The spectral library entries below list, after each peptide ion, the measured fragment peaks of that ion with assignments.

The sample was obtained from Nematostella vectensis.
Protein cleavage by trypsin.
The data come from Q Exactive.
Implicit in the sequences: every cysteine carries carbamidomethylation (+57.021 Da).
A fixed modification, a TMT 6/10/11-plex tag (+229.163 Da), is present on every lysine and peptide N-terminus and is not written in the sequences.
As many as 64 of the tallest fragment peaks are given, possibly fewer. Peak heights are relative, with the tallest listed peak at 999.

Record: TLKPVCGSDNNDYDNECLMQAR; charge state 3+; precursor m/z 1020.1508
-----
104.053 : 47 [immonium M]
133.042 : 74 [immonium C(cam)]
136.075 : 95 [immonium Y]
140.046 : 83
158.091 : 85 [y1-NH3]
158.135 : 114
175.118 : 447 [y1]
176.159 : 274
188.159 : 122
229.129 : 59 [y2-NH3]
230.076 : 49 [int DN]
230.169 : 937 [whole tag]
246.155 : 188 [y2]
260.105 : 51 [int VC]
287.190 : 56
303.222 : 98 [a1]
331.216 : 306 [b1]
357.186 : 57 [y3-NH3]
374.213 : 194 [y3]
386.259 : 54
416.305 : 64 [a2]
444.300 : 212 [b2]
461.327 : 70
505.253 : 191 [y4]
616.434 : 52
618.336 : 123 [y5]
643.430 : 109
644.429 : 328
773.562 : 299 [a3]
778.366 : 259 [y6]
801.556 : 999 [b3]
840.548 : 55
898.609 : 59 [b4]
907.409 : 102 [y7]
969.682 : 315 [a5]
997.677 : 383 [b5]
1004.424 : 47 [y8-NH3]
1066.697 : 54
1129.711 : 139 [a6]
1136.478 : 202 [y9]
1157.707 : 229 [b6]
1214.728 : 122 [b7]
1259.661 : 59
1273.765 : 81 [a8]
1301.758 : 124 [b8]
1414.566 : 96 [y11]
1416.787 : 626 [b9]
1528.607 : 67 [y12]
1530.828 : 171 [b10]
1642.653 : 112 [y13]
1644.871 : 157 [b11]
1742.874 : 119 [b12-NH3]
1759.898 : 496 [b12]
1922.962 : 49 [b13]
2020.974 : 63 [b14-NH3]
2037.988 : 175 [b14]
2257.885 : 48 [y19]
2281.071 : 85 [b16]
2598.073 : 298
2616.138 : 49
2884.286 : 107
2901.306 : 162
3024.396 : 106
3041.413 : 311
-----
Match probability: 99%